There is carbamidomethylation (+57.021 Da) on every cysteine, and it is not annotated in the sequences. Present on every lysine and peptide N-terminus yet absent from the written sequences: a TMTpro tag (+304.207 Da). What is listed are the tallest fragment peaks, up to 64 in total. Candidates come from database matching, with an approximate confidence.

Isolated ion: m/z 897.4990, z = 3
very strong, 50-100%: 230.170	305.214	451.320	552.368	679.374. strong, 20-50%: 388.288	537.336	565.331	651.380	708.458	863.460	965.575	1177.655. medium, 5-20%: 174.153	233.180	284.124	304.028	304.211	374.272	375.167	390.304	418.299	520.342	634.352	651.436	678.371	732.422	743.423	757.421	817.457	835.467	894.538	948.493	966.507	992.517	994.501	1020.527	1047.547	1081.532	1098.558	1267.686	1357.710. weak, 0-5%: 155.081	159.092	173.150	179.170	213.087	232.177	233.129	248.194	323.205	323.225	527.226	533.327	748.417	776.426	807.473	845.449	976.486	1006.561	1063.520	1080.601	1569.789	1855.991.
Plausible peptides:
1) PYNPSMSKPDAWGVTK | very strong
Mods: only the fixed ones
Formula: C104[13C]21H195N23[15N]6O33S
Calculated mass: 2689.4719 Da
Error: +1.2 ppm
Intensity explained: 72%
Fragment assignments:
451.320	y1 +K
552.368	y2 +T
651.436	y3 +V
708.458	y4 +G
894.538	y5 +W
965.575	y6 +A
1080.601	y7 +D
1177.655	y8 +P
1006.561	y13(2+)
565.331	b2 +PY
679.374	b3 +N
776.426	b4 +P
863.460	b5 +S
994.501	b6 +M
1081.532	b7 +S
757.421	b8(2+) +K
1020.527	b13(2+)
845.449	b5-18
976.486	b6-18
1063.520	b7-18
748.417	b8-18(2+)
374.272	a1
537.336	a2
651.380	a3
835.467	a5
966.507	a6
213.087	int PD
284.124	int PDA
375.167	int YNP
520.342	int SK
527.226	int PDAWG
732.422	int SKPD
159.092	Imm-W
305.214	cleaved tag

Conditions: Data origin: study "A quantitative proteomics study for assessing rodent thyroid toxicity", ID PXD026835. The biological material was derived from Rattus norvegicus. Sample conditions: strain: Wistar (RjHan:WI), male; material: liver; fraction: 1. The proteins were cleaved with trypsin. Peptides were fragmented with HCD and the spectra were recorded on Q Exactive HF.